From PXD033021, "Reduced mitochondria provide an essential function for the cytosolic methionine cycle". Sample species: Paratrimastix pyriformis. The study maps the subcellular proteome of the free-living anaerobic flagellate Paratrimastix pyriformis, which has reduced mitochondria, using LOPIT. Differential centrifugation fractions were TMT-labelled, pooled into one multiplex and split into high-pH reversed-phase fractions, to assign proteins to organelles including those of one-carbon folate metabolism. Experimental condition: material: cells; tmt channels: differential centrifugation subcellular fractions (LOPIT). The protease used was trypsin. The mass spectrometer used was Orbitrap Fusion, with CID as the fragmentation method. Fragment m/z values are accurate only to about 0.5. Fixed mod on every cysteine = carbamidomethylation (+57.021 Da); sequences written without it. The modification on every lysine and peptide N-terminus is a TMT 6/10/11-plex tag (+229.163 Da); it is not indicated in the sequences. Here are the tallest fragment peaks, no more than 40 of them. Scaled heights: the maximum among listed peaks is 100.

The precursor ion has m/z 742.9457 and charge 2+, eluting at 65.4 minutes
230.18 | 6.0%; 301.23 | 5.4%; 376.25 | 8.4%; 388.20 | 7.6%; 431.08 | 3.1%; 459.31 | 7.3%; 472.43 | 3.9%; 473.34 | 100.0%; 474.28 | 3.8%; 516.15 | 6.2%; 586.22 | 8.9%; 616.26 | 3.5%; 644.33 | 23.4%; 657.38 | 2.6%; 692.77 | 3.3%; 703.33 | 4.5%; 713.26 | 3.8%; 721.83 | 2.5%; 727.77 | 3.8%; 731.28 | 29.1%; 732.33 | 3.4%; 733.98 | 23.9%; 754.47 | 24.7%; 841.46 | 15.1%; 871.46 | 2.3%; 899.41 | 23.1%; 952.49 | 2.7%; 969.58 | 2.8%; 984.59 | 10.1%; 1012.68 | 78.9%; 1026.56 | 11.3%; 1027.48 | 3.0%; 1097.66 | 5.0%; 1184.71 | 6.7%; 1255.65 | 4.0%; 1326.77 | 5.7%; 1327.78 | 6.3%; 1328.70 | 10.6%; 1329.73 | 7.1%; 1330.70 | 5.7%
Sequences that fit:
#1 ASAGQSPALPK (0.99)
PTMs: only the fixed ones
Precursor mass error: +0.3 ppm
Backbone bonds with an ion: 10 of 10
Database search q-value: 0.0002
Interpreted peaks: 376.25 = y_1; 473.34 = y_2; 586.22 = y_3; 657.38 = y_4; 754.47 = y_5; 841.46 = y_6; 969.58 = y_7; 1026.56 = y_8; 1097.66 = y_9; 1184.71 = y_10; 301.23 = b_1; 388.20 = b_2; 459.31 = b_3; 516.15 = b_4; 644.33 = b_5; 731.28 = b_6; 899.41 = b_8; 1012.68 = b_9; 952.49 = y_7-17; 713.26 = b_6-18; 616.26 = a_5; 703.33 = a_6; 871.46 = a_8; 984.59 = a_9; 733.98 = parent-18^2; 474.28 = y_2 isotope; 732.33 = b_6 isotope; 1027.48 = y_8 isotope